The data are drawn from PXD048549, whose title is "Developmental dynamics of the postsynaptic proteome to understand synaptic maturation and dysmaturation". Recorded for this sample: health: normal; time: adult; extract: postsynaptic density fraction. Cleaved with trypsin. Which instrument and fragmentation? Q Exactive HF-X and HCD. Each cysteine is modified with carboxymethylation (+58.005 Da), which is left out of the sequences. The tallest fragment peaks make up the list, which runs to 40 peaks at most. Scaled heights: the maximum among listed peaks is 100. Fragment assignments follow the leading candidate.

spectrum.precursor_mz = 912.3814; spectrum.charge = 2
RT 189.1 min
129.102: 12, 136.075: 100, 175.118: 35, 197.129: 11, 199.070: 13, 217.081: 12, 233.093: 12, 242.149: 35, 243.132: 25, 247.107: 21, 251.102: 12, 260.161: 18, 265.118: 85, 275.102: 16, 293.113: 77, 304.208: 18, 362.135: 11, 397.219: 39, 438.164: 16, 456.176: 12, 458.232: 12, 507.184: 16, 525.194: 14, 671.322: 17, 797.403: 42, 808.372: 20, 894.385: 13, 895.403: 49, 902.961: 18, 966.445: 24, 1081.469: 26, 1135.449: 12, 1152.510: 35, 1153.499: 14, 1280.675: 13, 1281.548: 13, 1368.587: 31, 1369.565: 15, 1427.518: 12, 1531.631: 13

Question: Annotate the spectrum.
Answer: 260.161 [y2 +QI], 397.219 [y3 +H], 671.322 [y5 +CI], 808.372 [y6 +H], 895.403 [y7 +S], 966.445 [y8 +A], 1081.469 [y9 +D], 1152.510 [y10 +A], 1281.548 [y11 +E], 1368.587 [y12 +S], 1531.631 [y13 +Y], 293.113 [b2 +EY], 456.176 [b3 +Y], 1427.518 [b12], 242.149 [y2-H2O], 243.132 [y2-NH3], 275.102 [b2-H2O], 438.164 [b3-H2O], 525.194 [b4-H2O], 265.118 [a2], 199.070 [internal SE-H2O], 217.081 [internal SE], 233.093 [internal YS-H2O], 251.102 [internal YS], 136.075 [Imm-Y]

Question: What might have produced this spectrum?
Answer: EYYSEADASHCIHQI
P(correct): 0.99

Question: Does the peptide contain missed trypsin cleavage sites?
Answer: No missed cleavages.